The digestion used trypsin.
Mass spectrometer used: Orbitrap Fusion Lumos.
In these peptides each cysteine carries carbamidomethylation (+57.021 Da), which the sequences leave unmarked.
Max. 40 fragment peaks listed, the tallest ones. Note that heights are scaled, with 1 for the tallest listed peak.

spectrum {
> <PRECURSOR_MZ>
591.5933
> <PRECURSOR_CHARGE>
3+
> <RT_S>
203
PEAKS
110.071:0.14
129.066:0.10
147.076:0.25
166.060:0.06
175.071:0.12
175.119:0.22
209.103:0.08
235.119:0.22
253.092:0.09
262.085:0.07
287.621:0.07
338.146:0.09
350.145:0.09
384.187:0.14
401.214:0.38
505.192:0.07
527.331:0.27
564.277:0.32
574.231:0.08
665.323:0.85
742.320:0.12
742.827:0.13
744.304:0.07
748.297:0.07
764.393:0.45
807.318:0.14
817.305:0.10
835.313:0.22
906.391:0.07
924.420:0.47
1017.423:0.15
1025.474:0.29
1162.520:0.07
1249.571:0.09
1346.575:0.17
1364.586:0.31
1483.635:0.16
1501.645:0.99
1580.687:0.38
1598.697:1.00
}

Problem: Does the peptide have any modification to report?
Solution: None to report.

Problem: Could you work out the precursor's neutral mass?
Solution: (m/z − 1.00728) × 3 = 1771.758 Da.

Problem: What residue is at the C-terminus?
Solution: It is arginine (R).

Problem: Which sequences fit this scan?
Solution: SSPHDSHTCVTYPER [0.99]

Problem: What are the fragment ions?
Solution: immonium H 110.07 | a2 147.08 | b2 175.07 | y1 175.12 | int. PH 235.12 | int. HD 253.09 | int. TC 262.09 | int. PHD 350.15 | y3-NH3 384.19 | y3 401.21 | b9^2 505.19 | y4 564.28 | int. PHDSH 574.23 | y5 665.32 | y12-H2O^2 742.32 | y12-H2O^2 M+1 742.83 | b7 748.30 | y6 764.39 | y7 924.42 | y8 1025.47 | y9 1162.52 | y10 1249.57 | y11-H2O 1346.58 | y11 1364.59 | y12-H2O 1483.64 | y12 1501.65 | y13-H2O 1580.69 | y13 1598.70

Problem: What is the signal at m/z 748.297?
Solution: Assignment for m/z 748.297: b7, i.e. the first 7 residues (SSPHDSH), charge 1+.